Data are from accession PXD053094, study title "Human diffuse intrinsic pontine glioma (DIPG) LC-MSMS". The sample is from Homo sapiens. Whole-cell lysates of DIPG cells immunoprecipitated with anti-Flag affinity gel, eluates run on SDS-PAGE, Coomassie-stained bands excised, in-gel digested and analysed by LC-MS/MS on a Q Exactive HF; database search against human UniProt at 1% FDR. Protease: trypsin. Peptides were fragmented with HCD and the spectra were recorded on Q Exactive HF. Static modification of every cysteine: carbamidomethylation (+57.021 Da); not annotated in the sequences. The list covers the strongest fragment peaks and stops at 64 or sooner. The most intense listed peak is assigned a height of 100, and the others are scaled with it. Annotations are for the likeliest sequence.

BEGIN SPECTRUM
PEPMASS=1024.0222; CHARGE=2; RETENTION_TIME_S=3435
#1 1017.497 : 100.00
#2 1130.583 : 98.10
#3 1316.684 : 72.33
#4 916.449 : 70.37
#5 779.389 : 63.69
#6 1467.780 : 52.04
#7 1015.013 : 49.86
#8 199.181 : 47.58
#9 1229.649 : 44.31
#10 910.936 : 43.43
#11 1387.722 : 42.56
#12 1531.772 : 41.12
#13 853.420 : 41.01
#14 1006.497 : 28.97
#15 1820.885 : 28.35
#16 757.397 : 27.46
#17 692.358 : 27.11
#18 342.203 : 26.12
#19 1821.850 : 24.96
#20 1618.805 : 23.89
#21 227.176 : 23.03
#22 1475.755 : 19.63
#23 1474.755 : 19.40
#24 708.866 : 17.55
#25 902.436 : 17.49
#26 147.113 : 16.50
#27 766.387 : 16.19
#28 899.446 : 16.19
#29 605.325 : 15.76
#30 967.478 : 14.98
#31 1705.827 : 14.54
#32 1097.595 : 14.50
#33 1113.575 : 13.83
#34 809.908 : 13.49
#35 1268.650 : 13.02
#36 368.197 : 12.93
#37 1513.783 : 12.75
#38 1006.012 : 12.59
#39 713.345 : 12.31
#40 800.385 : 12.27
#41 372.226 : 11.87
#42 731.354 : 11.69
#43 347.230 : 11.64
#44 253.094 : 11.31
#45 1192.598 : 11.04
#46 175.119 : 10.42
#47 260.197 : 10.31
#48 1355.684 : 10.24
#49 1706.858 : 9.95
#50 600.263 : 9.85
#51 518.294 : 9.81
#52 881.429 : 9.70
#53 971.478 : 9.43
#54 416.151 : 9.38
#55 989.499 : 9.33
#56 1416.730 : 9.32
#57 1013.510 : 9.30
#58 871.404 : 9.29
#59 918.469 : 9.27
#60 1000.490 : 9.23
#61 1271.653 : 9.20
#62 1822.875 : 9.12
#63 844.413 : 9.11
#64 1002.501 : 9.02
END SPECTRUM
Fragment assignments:
147.113,y1
260.197,y2
347.230,y3
518.294,y5
605.325,y6
692.358,y7
779.389,y8
916.449,y9
1017.497,y10
1130.583,y11
1229.649,y12
1316.684,y13
1387.722,y14
1474.755,y15
1531.772,y16
766.387,y16++
1618.805,y17
809.908,y17++
1705.827,y18
853.420,y18++
910.936,y19++
967.478,y20++
227.176,b2
342.203,b3
731.354,b8
1268.650,b13
1355.684,b14
844.413,y18-H2O++
713.345,b8-H2O
800.385,b9-H2O
899.446,b10-H2O
1113.575,b12-H2O
199.181,a2
1015.013,precursor-H2O++
1475.755,y15 M+1
Candidate: LIDSSGSASVLTHSSSGNSLK
Confidence: very high
Molecular formula: C84H143N25O34; Precursor error: +3.4 ppm; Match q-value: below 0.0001; Order not shown by the fragments: G17-N18